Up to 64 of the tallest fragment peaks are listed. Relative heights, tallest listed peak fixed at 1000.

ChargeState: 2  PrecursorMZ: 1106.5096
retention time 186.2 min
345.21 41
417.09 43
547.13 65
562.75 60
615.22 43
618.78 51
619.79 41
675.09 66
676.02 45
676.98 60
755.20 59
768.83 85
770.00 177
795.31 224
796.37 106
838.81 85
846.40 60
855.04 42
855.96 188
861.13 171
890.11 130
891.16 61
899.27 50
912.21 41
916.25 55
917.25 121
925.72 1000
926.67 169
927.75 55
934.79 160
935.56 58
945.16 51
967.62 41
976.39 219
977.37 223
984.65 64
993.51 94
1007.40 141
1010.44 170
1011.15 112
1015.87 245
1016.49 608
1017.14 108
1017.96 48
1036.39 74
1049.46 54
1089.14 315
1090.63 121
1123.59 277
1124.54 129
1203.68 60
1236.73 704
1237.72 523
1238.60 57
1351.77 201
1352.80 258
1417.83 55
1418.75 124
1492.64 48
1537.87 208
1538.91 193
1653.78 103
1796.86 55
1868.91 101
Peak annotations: b_9 (1236.73), b_9 M+1 (1237.72), y_9 (1089.14), b_8 (1123.59), b_5 (795.31), y_8 (976.39), b_11 (1537.87), b_10 (1351.77), b_11 M+1 (1538.91), y_7 (861.13), b_7 (1010.44), b_8 M+1 (1124.54), b_5 M+1 (796.37), b_7-NH3 (993.51), y_6 (675.09), b_3 (547.13), b_14 (1796.86), y_12 (1417.83), y_2 (345.21)
What it could be:
* [TMT6plex]-GMETFSQLLDWDGSAYY, very high, 99%
Chemical formula: C98[13C]4H143N20[15N]O32S | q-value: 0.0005 | Protein's organism: Paratrimastix pyriformis | Measured neutral mass: 2211.005 Da | Order not shown by the fragments: G1-E3, T4-F5, S6-Q7, D12-S14

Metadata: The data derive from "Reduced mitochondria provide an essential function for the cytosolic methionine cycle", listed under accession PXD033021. The sample derives from Paratrimastix pyriformis. The study maps the subcellular proteome of the free-living anaerobic flagellate Paratrimastix pyriformis, which has reduced mitochondria, using LOPIT. Differential centrifugation fractions were TMT-labelled, pooled into one multiplex and split into high-pH reversed-phase fractions, to assign proteins to organelles including those of one-carbon folate metabolism. Peptides were produced with trypsin as the protease. Which instrument and fragmentation? Orbitrap Fusion and CID. Low-resolution MS/MS; allow 0.5 m/z on fragment masses.